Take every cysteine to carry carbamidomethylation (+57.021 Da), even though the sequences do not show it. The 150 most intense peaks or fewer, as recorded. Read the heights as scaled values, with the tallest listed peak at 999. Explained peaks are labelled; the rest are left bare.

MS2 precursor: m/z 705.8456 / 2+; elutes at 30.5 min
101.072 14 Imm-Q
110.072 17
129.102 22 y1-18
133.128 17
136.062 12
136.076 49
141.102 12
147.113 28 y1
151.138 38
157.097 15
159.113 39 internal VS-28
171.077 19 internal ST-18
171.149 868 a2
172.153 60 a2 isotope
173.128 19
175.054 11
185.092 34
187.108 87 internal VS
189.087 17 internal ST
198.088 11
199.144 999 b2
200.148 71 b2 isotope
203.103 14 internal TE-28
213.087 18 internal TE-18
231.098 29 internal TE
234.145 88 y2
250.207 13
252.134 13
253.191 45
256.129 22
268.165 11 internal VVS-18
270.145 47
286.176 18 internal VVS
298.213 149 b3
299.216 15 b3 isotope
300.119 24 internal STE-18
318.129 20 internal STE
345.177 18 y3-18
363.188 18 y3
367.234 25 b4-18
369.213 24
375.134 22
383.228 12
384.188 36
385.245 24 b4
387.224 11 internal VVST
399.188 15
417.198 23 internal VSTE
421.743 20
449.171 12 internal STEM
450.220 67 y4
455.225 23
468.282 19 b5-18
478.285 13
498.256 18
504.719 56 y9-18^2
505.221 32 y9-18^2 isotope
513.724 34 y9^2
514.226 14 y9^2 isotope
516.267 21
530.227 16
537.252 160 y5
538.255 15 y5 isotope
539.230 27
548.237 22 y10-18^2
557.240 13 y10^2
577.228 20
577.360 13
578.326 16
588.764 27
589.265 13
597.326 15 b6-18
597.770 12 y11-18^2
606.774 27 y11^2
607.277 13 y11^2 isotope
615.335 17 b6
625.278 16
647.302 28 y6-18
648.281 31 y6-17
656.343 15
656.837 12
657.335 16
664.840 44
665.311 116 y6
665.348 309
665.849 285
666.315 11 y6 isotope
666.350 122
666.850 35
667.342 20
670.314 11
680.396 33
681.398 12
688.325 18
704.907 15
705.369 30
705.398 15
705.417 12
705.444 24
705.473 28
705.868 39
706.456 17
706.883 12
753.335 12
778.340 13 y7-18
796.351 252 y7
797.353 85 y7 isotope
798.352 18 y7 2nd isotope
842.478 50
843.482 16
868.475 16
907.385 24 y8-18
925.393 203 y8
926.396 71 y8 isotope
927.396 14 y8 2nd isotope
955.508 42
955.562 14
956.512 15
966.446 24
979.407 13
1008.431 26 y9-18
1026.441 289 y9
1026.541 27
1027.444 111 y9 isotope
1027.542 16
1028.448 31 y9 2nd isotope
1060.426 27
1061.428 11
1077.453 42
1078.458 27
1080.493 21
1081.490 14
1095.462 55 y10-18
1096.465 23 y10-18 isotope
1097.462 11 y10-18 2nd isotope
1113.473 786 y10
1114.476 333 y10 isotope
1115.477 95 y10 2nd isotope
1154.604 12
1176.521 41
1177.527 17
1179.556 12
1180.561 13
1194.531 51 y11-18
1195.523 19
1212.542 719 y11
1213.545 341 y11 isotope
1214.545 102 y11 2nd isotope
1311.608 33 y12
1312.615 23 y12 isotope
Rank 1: VVVSTEMQSSESK, probability 0.99
Modified residues: none; Calculated monoisotopic mass: 1409.6708 Da; Precursor mass error: +4.1 ppm; Intensity explained: 75%; Cleavages seen: 12 of 12; Protein: Bifunctional purine biosynthesis protein ATIC (ATIC, P31939); Order taken from the database: none

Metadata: Biological source: Homo sapiens. Sample details: strain: SH-SY5Y; material: cells; genotype: tetracycline-inducible TrkA expression, induced; treatment: NGF with and without cycloheximide, unstimulated control (SILAC mix); method: Q Exactive, triple SILAC labelling; silac time points: 0 min, 120 min, 120 min with cycloheximide. The experiment used HCD for fragmentation.